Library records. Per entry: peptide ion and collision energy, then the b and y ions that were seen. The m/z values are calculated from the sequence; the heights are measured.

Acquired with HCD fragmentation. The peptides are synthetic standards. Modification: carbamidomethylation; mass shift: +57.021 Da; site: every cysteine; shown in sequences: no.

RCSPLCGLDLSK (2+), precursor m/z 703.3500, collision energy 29
147.11(27) [y1]
234.14(51) [y2]
317.14(2) [b2]
347.23(36) [y3]
387.67(3) [b6^2+]
404.17(8) [b3]
416.18(5) [b7^2+]
462.26(15) [y4]
472.73(10) [b8^2+]
530.24(12) [b9^2+]
575.34(3) [y5]
586.78(3) [b10^2+]
614.31(23) [b5]
630.30(8) [b11^2+]
632.36(10) [y6]
774.34(19) [b6]
792.39(7) [y7]
831.36(16) [b7]
944.44(17) [b8]
1002.53(5) [y9]
1059.47(100) [b9]
1172.56(36) [b10]
1249.59(2) [y11]
1259.59(22) [b11]

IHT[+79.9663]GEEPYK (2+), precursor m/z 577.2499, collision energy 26
147.11(7) [y1]
251.15(45) [b2]
310.18(3) [y2]
407.23(21) [y3]
422.67(2) [b7^2+]
432.16(6) [b3]
520.71(100) [y8^2+]
536.27(8) [y4]
618.23(8) [b5]
665.31(2) [y5]
722.34(16) [y6]
747.27(16) [b6]
844.32(1) [b7]
903.35(22) [y7]
1007.39(6) [b8]
1040.41(3) [y8]

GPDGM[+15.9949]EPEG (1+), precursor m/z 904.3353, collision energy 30
205.08(8) [y2]
270.11(36) [b3]
302.13(87) [y3]
327.13(11) [b4]
431.18(16) [y4]
474.17(30) [b5]
603.21(100) [b6]
829.30(14) [b8]

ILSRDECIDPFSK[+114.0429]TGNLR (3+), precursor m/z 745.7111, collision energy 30
175.12(11) [y1]
227.18(6) [b2]
288.20(3) [y2]
401.73(3) [y6^2+]
437.71(5) [b7^2+]
445.25(7) [y7^2+]
459.27(16) [y4]
518.78(4) [y8^2+]
551.76(14) [b9^2+]
560.32(35) [y5]
567.31(89) [y9^2+]
585.34(3) [b5]
600.29(3) [b10^2+]
624.82(4) [y10^2+]
681.36(3) [y11^2+]
714.38(8) [b6]
802.45(22) [y6]
874.41(20) [b7]
889.48(56) [y7]
987.49(14) [b8]
1004.98(8) [y16^2+]
1036.55(20) [y8]
1061.52(7) [y17^2+]
1102.52(100) [b9]
1133.61(37) [y9]
1248.63(6) [y10]
1346.64(7) [b11]

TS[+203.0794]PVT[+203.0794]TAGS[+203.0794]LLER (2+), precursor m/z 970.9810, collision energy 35
175.12(100) [y1]
304.16(4) [y2]
417.25(17) [y3]
530.33(20) [y4]
820.44(7) [y5]
877.46(44) [y6]
948.50(57) [y7]
1049.55(45) [y8]
1353.67(29) [y9]
1549.80(35) [y11]

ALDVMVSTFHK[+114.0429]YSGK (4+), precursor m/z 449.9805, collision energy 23
147.11(1) [y1]
185.13(10) [b2]
204.13(1) [y2]
291.17(2) [y3]
300.16(11) [b3]
361.19(1) [y8^3+]
390.20(6) [y9^3+]
399.22(19) [b4]
423.22(4) [y10^3+]
466.90(5) [y11^3+]
490.75(7) [y7^2+]
499.92(2) [y12^3+]
530.26(16) [b5]
538.26(3) [y13^3+]
541.27(15) [y8^2+]
575.96(3) [y14^3+]
584.79(100) [y9^2+]
629.33(2) [b6]
634.33(54) [y10^2+]
696.37(3) [y5]
699.85(58) [y11^2+]
749.38(4) [y12^2+]
806.89(2) [y13^2+]
833.43(2) [y6]

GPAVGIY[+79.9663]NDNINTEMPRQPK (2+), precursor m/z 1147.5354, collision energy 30
155.08(9) [b2]
226.12(45) [b3]
244.17(23) [y2]
325.19(17) [b4]
372.22(5) [y3]
382.21(16) [b5]
495.29(18) [b6]
625.38(100) [y5]
738.32(12) [b7]
756.42(54) [y6]
885.46(21) [y7]
900.39(11) [y14^2+]
956.93(10) [y15^2+]
967.39(14) [b9]
985.45(71) [y16^2+]
986.51(33) [y8]
1034.98(48) [y17^2+]
1070.50(20) [y18^2+]
1100.55(61) [y9]
1194.52(10) [b11]
1213.64(20) [y10]
1308.56(5) [b12]
1327.68(31) [y11]
1442.71(14) [y12]
1556.75(7) [y13]
1799.78(11) [y14]